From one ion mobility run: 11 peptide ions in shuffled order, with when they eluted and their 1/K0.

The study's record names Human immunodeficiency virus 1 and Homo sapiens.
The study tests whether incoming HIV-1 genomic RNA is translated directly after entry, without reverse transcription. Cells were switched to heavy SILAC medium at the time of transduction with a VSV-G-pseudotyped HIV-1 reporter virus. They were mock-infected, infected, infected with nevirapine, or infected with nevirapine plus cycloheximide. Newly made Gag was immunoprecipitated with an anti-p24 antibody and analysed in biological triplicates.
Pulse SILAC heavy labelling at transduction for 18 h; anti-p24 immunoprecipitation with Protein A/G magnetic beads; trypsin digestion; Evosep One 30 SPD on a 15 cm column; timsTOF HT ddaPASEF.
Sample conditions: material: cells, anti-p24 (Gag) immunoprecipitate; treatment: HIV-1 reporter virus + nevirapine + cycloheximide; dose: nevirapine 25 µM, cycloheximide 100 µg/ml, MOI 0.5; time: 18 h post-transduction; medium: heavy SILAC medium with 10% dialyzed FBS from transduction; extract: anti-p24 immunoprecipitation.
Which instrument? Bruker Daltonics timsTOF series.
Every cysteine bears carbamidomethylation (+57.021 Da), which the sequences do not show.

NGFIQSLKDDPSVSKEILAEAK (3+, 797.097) RT 25.8 min; 1/K0 = 1.054
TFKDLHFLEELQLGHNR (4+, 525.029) RT 26.4 min; 1/K0 = 0.825
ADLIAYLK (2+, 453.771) RT 26.5 min; 1/K0 = 0.815
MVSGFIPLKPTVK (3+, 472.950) RT 22.0 min; 1/K0 = 0.844
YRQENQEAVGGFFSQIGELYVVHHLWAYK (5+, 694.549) RT 35.7 min; 1/K0 = 0.934
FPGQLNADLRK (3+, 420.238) RT 13.5 min; 1/K0 = 0.723
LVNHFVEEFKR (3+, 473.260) RT 13.7 min; 1/K0 = 0.767
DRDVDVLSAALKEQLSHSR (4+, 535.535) RT 24.7 min; 1/K0 = 0.846
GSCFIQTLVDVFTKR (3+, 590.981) RT 40.3 min; 1/K0 = 0.870
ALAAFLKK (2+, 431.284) RT 13.3 min; 1/K0 = 0.821
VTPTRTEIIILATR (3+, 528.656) RT 21.5 min; 1/K0 = 0.796